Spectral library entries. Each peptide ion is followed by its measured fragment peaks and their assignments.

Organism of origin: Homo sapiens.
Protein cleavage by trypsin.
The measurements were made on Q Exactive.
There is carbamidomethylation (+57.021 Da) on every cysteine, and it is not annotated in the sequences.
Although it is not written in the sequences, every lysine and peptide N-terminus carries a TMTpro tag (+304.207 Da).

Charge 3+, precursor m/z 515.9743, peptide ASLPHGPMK
305.215/28 "cleaved tag"
388.287/10
436.255/12
451.320/75 "y_1"
459.369/14
463.282/25 "b_2"
468.292/9
507.343/9
532.341/9
548.372/9 "a_3"
558.359/12 "b_3-H2O"
564.403/14
576.367/100 "b_3"
582.356/7 "y_2"
598.386/17
679.412/37 "y_3"
736.435/66 "y_4"
870.553/89
875.567/100
How sure: 99%